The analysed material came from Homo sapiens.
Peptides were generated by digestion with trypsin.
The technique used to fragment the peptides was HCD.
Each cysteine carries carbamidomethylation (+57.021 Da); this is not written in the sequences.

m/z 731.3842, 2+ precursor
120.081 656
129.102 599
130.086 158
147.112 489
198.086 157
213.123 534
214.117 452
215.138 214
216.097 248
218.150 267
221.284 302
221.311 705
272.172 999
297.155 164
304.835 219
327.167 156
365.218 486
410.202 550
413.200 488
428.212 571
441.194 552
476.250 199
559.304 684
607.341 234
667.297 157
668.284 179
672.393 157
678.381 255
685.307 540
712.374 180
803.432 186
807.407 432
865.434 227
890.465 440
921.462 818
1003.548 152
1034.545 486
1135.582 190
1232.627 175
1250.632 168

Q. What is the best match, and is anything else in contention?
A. [+42.0106]-AVNTLNEALEFAK - 99%

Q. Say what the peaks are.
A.
120.081	F immonium
129.102	y1-H2O
130.086	y1-NH3
147.112	y1
198.086	internal-NT-H2O
213.123	b2
214.117	internal-VN
215.138	internal-TL
216.097	internal-NT
218.150	y2
327.167	b3
365.218	y3
410.202	b4-H2O
428.212	b4
476.250	y4-H2O
607.341	y5
678.381	y6
921.462	y8
1034.545	y9
1135.582	y10

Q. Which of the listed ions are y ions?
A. y1, y2, y3, y5, y6, y8, y9 and y10.

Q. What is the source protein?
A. Carbamoyl-phosphate synthase [ammonia], mitochondrial (CPS1, P31327), residues 1108 to 1120.

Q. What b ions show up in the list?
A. b2, b3 and b4.

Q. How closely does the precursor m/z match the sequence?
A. The m/z calculates to 731.3828, so the error is +1.9 ppm.